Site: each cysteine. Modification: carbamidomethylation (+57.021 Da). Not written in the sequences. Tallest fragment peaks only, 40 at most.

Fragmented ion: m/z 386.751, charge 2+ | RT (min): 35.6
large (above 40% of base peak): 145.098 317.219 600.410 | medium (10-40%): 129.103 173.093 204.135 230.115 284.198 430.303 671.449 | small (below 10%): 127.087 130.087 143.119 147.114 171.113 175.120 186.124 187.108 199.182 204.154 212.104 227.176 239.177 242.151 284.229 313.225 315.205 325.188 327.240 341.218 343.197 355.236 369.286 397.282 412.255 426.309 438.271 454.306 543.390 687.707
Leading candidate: TAGLIIGK (confident, 99%)
Calculated monoisotopic mass: 771.4854 Da; Share of listed intensity explained: 92%; Bond coverage: 7 of 7; Precursor neutral mass: 771.487 Da
Peak identities: y1-H2O (129.103), y1-NH3 (130.087), int(GL-CO) (143.119), a2 (145.098), y1 (147.114), int(GL) (171.113), b2 (173.093), y2-H2O (186.124), y2-NH3 (187.108), int(LI-CO) (199.182), y2 (204.135), b3-H2O (212.104), int(LI) (227.176), b3 (230.115), int(AGL) (242.151), int(GLI) (284.198), a4 (315.205), y3 (317.219), b4-H2O (325.188), b4 (343.197), int(AGLI) (355.236), int(GLII) (397.282), y4 (430.303), b5-H2O (438.271), y5 (543.390), y6 (600.410), y7 (671.449)

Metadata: Organism: Homo sapiens. Fragmentation | HCD.